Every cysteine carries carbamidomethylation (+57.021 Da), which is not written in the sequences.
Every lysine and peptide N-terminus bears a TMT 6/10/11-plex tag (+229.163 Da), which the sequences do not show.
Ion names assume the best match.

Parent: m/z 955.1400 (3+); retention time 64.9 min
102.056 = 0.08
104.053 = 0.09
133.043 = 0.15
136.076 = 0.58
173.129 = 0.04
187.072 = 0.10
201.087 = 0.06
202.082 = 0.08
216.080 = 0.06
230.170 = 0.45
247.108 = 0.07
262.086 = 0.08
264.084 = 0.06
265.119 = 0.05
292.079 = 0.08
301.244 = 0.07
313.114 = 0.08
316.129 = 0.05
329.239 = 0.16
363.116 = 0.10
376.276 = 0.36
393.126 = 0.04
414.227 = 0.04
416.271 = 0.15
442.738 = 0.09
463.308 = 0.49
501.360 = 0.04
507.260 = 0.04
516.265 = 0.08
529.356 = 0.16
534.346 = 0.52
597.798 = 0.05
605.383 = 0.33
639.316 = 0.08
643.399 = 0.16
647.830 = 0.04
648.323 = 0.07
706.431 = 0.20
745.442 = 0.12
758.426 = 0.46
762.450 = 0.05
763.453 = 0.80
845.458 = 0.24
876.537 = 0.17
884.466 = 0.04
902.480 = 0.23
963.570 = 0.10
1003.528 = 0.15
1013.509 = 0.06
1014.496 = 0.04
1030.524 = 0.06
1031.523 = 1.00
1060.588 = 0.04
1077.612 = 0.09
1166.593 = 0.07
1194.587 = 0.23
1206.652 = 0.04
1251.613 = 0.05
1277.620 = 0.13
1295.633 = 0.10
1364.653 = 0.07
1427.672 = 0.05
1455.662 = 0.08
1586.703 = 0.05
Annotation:
- 1031.523: b8
- 763.453: y6
- 136.076: Imm-Y
- 534.346: y3
- 463.308: y2
- 758.426: b5
- 230.170: whole tag
- 376.276: y1
- 605.383: y4
- 845.458: b6
- 902.480: b7
- 1194.587: b9
- 706.431: y5
- 876.537: y7
- 643.399: b4
- 329.239: b1
- 529.356: b3
- 1003.528: a8
- 416.271: b2
- 133.043: Imm-C(cam)
- 1277.620: b10-H2O
- 745.442: y6-H2O
- 363.116: int. CMA
- 187.072: int. GE
- 1295.633: b10
- 963.570: y8
- 104.053: Imm-M
- 1077.612: y9
- 292.079: int. CM
- 1455.662: b11
- 262.086: int. TC
- 102.056: Imm-E
- 202.082: int. NS
- 1166.593: a9
- 247.108: int. YT-H2O
- 301.244: a1
- 201.087: int. AE
- 1013.509: b8-H2O
- 264.084: int. CM-CO
- 1427.672: a11
- 265.119: int. YT
- 1586.703: b12
- 501.360: a3
- 1014.496: b8-NH3
- 1206.652: y10
- 393.126: int. TCM
- 1060.588: y9-NH3
- 884.466: b7-H2O
Matches: {"VSINDSGEYTCMAENSIGTAASK": "99%"}
Modified residues: only the fixed ones
Elemental formula: C113[13C]8H197N29[15N]2O44S2
Monoisotopic mass: 2862.3781 Da
Error: +7.0 ppm
Cleavages seen: 22 of 22
Measured neutral mass: 2862.398 Da
Residues the ladder does not order: none

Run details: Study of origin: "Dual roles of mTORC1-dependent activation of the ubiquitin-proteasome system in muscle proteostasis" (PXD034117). The material is from Mus musculus. Cleaved with trypsin. Instrument used: Q Exactive HF.